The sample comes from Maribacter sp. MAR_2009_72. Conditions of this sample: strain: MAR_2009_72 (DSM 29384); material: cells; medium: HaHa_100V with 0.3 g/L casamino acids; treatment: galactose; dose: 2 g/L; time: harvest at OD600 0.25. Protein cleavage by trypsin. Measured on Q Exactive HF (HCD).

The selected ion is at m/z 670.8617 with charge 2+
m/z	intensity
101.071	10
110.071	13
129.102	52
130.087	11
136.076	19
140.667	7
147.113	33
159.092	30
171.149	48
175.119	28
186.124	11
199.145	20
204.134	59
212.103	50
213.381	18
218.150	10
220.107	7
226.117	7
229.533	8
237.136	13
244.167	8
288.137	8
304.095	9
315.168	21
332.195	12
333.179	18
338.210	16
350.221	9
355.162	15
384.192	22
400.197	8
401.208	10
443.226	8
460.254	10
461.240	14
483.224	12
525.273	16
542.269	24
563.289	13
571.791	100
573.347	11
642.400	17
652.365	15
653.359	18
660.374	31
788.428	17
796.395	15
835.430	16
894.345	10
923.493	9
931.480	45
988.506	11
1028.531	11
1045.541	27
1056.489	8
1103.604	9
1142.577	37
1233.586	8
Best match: VVPNE(me)QSLNQAK - 90%
PTMs: methylation on E5; Mass error: -0.5 ppm; Bonds covered: 8 of 11; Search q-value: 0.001; Residues whose order the peaks leave open: S7-L8, N9-Q10
Labelled peaks:
immonium Q 101.071
y1-18 129.102
y1-17 130.087
y1 147.113
a2 171.149
b2 199.145
y2 218.150
int SLN 315.168
int PNE(me) 355.162
y4-17 443.226
y4 460.254
int PNE(me)Q 483.224
y10-17(2+) 563.289
y10(2+) 571.791
y6 660.374
y7 788.428
y8 931.480
y9 1045.541
y10 1142.577